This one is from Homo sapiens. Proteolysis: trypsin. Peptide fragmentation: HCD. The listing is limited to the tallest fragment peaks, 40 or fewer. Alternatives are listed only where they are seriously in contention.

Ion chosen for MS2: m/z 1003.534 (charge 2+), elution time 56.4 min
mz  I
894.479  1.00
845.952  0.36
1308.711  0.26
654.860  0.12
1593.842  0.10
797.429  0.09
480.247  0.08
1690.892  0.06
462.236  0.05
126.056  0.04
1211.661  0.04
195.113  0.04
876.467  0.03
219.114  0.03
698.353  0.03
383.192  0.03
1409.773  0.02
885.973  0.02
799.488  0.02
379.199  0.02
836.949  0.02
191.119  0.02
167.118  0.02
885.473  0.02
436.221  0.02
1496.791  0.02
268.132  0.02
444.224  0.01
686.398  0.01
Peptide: AFPPPSTPPWELLQAQAR
Est. probability: 99%
Formula: C94H140N24O25
Calculated mass: 2005.0421 Da
Order not fixed by the main ion series: A1-F2, S6-T7, P9-E11, L13-R18
Peak labels:
167.118  int(PP-CO)
191.119  a2
195.113  int(PP)
219.114  b2
379.199  int(PPPS)
383.192  int(PPST)
480.247  int(PPPST)
654.860  y11^2
686.398  y6
698.353  b7
797.429  y14^2
799.488  y7
836.949  y15-H2O^2
845.952  y15^2
885.473  y16-H2O^2
885.973  y16-NH3^2
894.479  y16^2
1211.661  y10
1308.711  y11
1496.791  y13
1593.842  y14
1690.892  y15